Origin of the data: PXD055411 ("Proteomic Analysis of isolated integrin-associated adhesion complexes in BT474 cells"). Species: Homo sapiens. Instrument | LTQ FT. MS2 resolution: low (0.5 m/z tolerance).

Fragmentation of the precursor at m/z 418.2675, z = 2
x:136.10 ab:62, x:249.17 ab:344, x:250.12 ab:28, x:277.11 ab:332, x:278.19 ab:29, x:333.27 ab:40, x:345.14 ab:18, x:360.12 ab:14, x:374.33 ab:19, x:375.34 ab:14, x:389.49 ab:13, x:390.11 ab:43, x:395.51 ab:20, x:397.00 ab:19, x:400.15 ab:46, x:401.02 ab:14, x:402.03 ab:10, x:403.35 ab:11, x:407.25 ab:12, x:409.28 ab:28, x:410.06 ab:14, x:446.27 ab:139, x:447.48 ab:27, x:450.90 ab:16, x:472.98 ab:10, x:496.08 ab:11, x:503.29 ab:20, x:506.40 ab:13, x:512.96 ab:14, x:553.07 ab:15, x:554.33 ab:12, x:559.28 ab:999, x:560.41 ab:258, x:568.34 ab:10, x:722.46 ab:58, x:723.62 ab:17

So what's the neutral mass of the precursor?
Subtract 1.00728 from the m/z and multiply the result by 2: 834.520 Da.

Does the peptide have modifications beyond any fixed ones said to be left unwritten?
Yes, the peptide is modified: oxidation on K7.

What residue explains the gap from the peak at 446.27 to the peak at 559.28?
Gap of 113.01 observed, consistent with residue mass 113.08 for leucine or isoleucine (L/I).

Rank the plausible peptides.
1. YLLGLIK(ox) 95%

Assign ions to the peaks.
446.27 (y4) | 559.28 (y5 +L) | 277.11 (b2 +YL) | 390.11 (b3 +L) | 249.17 (a2) | 409.28 (precursor-H2O++)

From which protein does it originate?
F-box only protein 10 (FBXO10, Q9UK96), residues 272 to 278.

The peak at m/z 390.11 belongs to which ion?
The peak at m/z 390.11 is assigned to b3, which represents the first 3 residues (YLL), charge 1+.

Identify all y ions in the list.
y4 and y5.

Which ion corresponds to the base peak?
Ion: y5. m/z: 559.28. Corresponds to the last 5 residues (LGLIK), charge 1+.